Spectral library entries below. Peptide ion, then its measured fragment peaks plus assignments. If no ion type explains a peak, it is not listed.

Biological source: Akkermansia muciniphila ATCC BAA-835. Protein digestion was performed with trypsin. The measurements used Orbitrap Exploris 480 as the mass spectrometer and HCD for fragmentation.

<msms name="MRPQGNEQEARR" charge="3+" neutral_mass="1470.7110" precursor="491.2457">
<Mz>101.071 102.055 104.053 112.087 175.119 201.632 226.119 271.122 288.149 321.179 321.671 330.182 342.666 385.232 394.704 395.530 398.675 402.256 407.188 447.565 462.699 480.235 485.242 485.569 513.260 514.273 526.225 531.298 544.264 570.285 583.789 584.280 592.792 642.327 649.305 662.330 684.325 771.380 785.368 813.371 1042.470 1070.472</Mz>
<relInt>2 5 9 6 20 15 2 32 19 2 4 17 2 6 3 15 3 3 6 3 2 10 9 26 4 9 2 5 4 6 4 11 100 6 9 6 9 2 4 15 3 4</relInt>
<assignment>"imm(Q)" "imm(E)" "imm(M)" "imm(R-NH3)" "y1" "y3²⁺" "int(PQ)" "b2-NH3" "b2" "y5-H2O²⁺" "y5-NH3²⁺" "y5²⁺" "b6²⁺" "y3-NH3" "y6²⁺" "y10³⁺" "b7-NH3²⁺" "y3" "b7²⁺" "y11³⁺" "b8-NH3²⁺" "y8²⁺" "precursor-H2O³⁺" "precursor-NH3³⁺" "b4" "y4-NH3" "int(PQGNE)" "y4" "y9²⁺" "b5" "y10-H2O²⁺" "y10-NH3²⁺" "y10²⁺" "y5-NH3" "b11²⁺" "y11-NH3²⁺" "b6" "y6-NH3" "a7" "b7" "a9" "b9"</assignment>
</msms>
Confidence: confident, 99%